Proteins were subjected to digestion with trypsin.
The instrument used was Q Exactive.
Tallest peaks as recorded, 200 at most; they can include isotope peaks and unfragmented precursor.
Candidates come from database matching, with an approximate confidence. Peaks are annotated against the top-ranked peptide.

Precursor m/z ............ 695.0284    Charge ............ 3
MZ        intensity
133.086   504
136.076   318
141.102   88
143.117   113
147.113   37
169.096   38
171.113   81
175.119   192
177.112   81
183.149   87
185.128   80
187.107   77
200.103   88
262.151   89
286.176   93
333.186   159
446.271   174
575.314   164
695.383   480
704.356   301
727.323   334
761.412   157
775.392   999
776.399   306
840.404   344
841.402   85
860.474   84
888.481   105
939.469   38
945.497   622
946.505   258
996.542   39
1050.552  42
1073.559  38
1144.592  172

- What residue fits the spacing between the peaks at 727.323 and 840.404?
  The interval measures 113.081 and matches leucine or isoleucine (L/I), residue mass 113.084.

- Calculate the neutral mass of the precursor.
  From (m/z − 1.00728) × 3 we get 2082.063 Da.

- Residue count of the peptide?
  It contains 20 residues.

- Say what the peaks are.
  143.117: int VA-CO, 171.113: int VA, 175.119: y1, 185.128: int IA, 200.103: int AQ, 262.151: y2, 333.186: y3, 446.271: y4, 575.314: y5, 704.356: y6, 727.323: b7, 775.392: y7, 776.399: y7 isotope, 840.404: b8, 841.402: b8 isotope, 888.481: y8, 939.469: b9, 945.497: y9, 946.505: y9 isotope, 1073.559: y10, 1144.592: y11

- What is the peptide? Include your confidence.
  SPDLDAQLVAQGIAEQ[Deamidated]LASR (99%)

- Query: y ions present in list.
  y1, y2, y3, y4, y5, y6, y7, y8, y9, y10 and y11.

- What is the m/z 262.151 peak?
  For m/z 262.151, the assignment is y2: the last 2 residues (SR), charge 1+.

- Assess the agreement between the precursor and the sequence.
  Computed m/z 695.0270, giving +1.9 ppm error.